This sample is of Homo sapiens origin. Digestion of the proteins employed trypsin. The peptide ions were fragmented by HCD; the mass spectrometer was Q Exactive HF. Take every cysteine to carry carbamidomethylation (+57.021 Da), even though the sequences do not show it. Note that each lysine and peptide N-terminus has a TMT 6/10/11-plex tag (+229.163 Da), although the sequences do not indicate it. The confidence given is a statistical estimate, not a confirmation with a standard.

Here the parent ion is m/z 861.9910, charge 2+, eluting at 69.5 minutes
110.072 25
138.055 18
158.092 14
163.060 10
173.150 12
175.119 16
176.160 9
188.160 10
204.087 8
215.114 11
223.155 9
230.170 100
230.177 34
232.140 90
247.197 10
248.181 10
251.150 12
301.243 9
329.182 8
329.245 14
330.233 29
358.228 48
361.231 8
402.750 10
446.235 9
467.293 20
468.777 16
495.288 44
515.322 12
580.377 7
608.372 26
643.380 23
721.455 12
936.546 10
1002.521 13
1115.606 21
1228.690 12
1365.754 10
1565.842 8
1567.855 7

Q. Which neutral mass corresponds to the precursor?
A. First m/z − 1.00728, then × 2: 1721.967 Da.

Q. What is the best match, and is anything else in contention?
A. QHLLTNLVEVDGR, probability 99%

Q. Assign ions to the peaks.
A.
m/z 175.12: y(1)
m/z 232.14: y(2)
m/z 446.24: y(4)
m/z 1002.52: y(9)
m/z 1115.61: y(10)
m/z 1228.69: y(11)
m/z 1365.75: y(12)
m/z 358.23: b(1)
m/z 495.29: b(2)
m/z 608.37: b(3)
m/z 721.46: b(4)
m/z 936.55: b(6)
m/z 468.78: b(6)^2
m/z 158.09: y(1)-NH3
m/z 215.11: y(2)-NH3
m/z 330.23: a(1)
m/z 467.29: a(2)
m/z 580.38: a(3)
m/z 223.16: int HL-CO
m/z 251.15: int HL
m/z 329.18: int LTN
m/z 110.07: imm H
m/z 230.17: tag ion

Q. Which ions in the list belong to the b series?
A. b1, b2, b3, b4 and b6.

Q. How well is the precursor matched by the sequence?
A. Using the theoretical m/z of 861.9886, one obtains an error of +2.7 ppm.

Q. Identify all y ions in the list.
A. y1, y2, y4, y9, y10, y11 and y12.